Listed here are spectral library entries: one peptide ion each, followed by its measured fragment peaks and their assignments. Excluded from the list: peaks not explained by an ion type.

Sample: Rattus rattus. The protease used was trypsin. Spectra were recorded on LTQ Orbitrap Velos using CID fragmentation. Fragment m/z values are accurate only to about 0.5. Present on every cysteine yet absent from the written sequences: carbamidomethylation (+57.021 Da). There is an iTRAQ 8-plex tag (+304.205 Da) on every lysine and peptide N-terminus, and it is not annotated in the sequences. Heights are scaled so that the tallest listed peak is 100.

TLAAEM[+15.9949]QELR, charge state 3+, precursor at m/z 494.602
175.16	20 y1
288.33	27 y2
346.92	17 y5^2
395.87	11 b5^2
406.37	15 b1
411.45	15 y6^2
417.35	25 y3
446.91	49 y7^2
501.33	9 b2-H2O
519.39	61 b2
520.40	9 b2 M+1
528.34	7 y4-NH3
533.40	7 b7^2
545.36	40 y4
590.44	100 b3
591.44	16 b3 M+1
598.04	45 b8^2
654.33	11 b9^2
661.48	48 b4
662.47	11 b4 M+1
675.37	21 y5-NH3
676.34	10 y5-NH3 M+1
692.41	45 y5
693.41	12 y5 M+1
790.55	18 b5
803.47	7 y6-H2O
804.44	7 y6-NH3
821.45	27 y6
822.48	9 y6 M+1
892.52	15 y7
937.55	6 b6
ID confidence: very high, 99%

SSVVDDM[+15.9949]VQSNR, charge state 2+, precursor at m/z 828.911
392.33	18 b1
578.35	25 b3
677.45	33 b4
678.45	13 b4 M+1
750.42	39 y6
751.45	21 y6 M+1
792.52	100 b5
793.56	34 b5 M+1
865.43	49 y7
866.39	18 y7 M+1
907.58	64 b6
908.59	19 b6 M+1
980.53	27 y8
981.47	9 y8 M+1
1079.51	33 y9
1153.76	18 b8
1265.73	23 y11
1266.68	10 y11 M+1
ID confidence: very high, 99%

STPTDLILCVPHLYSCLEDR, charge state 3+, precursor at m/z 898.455
290.24	5 y2
392.29	4 b1
475.25	6 b2-H2O
493.34	9 b2
516.93	10 y12^3 or b7^2
596.94	8 y9^2
645.48	17 y10^2
692.45	4 y5
779.36	17 y6
780.37	7 y6 M+1
806.49	38 b5
807.48	9 b5 M+1
820.17	8 b12^2
831.55	4 y13^2
919.59	45 b6
920.59	16 b6 M+1
942.47	53 y7
943.46	19 y7 M+1
1032.62	33 b7
1033.62	13 b7 M+1
1055.54	28 y8
1056.52	17 y8 M+1
1101.25	5 y18^2
1145.69	17 b8
1146.63	9 b8 M+1
1192.52	11 y9
1193.55	7 y9 M+1
1202.85	4 b18^2
1260.23	10 b19^2
1289.54	100 y10
1290.56	63 y10 M+1
1305.69	9 b9
1306.64	4 b9 M+1
1388.62	9 y11
1389.63	6 y11 M+1
1404.73	25 b10
1405.69	15 b10 M+1
1548.69	10 y12
1549.73	5 y12 M+1
1661.69	6 y13
1662.73	6 y13 M+1
ID confidence: very high, 99%

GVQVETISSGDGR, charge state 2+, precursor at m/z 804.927
232.16	56 y2
362.30	66 b1
433.34	38 a2
461.31	50 b2
491.12	15 y5
578.26	48 y6
579.33	10 y6 M+1
589.37	85 b3
590.32	13 b3 M+1
660.54	15 a4
688.49	41 b4
689.52	12 b4 M+1
691.39	32 y7
817.55	37 b5
818.66	17 b5 M+1
900.57	22 b6-H2O
903.46	19 y9-H2O
918.57	25 b6
919.62	14 b6 M+1
921.50	82 y9
922.49	22 y9 M+1
1002.50	12 y10-H2O
1013.66	32 b7-H2O
1020.51	58 y10
1021.57	23 y10 M+1
1031.68	29 b7
1032.69	15 b7 M+1
1118.65	10 b8
1130.58	27 y11-H2O
1131.55	35 y11-NH3
1132.53	13 y11-NH3 M+1
1148.56	68 y11
1149.61	31 y11 M+1
1247.61	30 y12
1248.71	19 y12 M+1
1377.71	100 b11
1378.67	50 b11 M+1
ID confidence: very high, 99%

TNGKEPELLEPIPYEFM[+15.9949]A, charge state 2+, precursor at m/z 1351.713
406.29	5 b1
773.39	66 y6
774.40	25 y6 M+1
796.17	9 b9^2
860.79	23 b10^2
965.80	24 b12^2
983.54	20 y8
984.55	12 y8 M+1
1009.76	12 b4
1095.83	8 b14^2
1112.56	5 y9
1113.51	5 y9 M+1
1138.72	51 b5
1139.72	19 b5 M+1
1160.36	12 b15^2
1364.73	10 b7
1477.82	18 b8
1478.83	10 b8 M+1
1564.76	14 y13
1565.74	12 y13 M+1
1590.92	39 b9
1591.90	27 b9 M+1
1719.92	100 b10
1720.92	73 b10 M+1
1817.03	5 b11
1902.15	11 a12
1912.11	5 b12-H2O
1913.14	11 b12-NH3
1914.26	5 b12-NH3 M+1
1930.20	99 b12
1931.16	71 b12 M+1
ID confidence: very high, 99%